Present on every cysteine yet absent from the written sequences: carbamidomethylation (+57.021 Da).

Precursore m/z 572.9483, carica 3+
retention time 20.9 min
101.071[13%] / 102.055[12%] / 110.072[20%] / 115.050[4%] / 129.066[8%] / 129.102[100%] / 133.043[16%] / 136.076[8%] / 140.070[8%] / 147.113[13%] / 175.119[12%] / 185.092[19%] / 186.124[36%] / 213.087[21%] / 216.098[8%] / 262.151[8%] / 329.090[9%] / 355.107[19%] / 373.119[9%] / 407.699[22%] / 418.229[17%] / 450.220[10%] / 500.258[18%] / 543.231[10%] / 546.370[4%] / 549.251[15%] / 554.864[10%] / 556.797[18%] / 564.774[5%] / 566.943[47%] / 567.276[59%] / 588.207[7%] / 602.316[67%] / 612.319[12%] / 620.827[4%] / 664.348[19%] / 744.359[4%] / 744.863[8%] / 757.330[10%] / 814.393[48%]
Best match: QTCSQIGKPDPSPSSK (99%)
PTMs: only the fixed ones
Molecular formula: C70H117N21O27S
Precursor error: +4.8 ppm
Protein: Zinc finger protein 503 (ZNF503, Q96F45)
Residues: 118-133
Species: Homo sapiens
Precursor neutral mass: 1715.823 Da
Order taken from the database: Q1-T2, G7-K8, P9-D10, P11-S12, P13-S15
Peak annotations: 147.11 = y1, 418.23 = y4, 602.32 = y6, 814.39 = y8, 407.70 = y8 2+, 500.26 = y10 2+, 556.80 = y11 2+, 620.83 = y12 2+, 664.35 = y13 2+, 744.36 = y14 2+, 129.10 = y1-H2O, 612.32 = y12-NH3 2+, 213.09 = b2-NH3, 373.12 = b3-NH3, 588.21 = b5-NH3, 757.33 = b7-H2O, 549.25 = b10-H2O 2+, 101.07 = a1, 566.94 = p-H2O 3+, 567.28 = p-NH3 3+, 185.09 = internal-PS, 186.12 = internal-GK, 216.10 = internal-SQ, 133.04 = imm C(cam)

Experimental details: Species: Homo sapiens. Fragmentation used: HCD.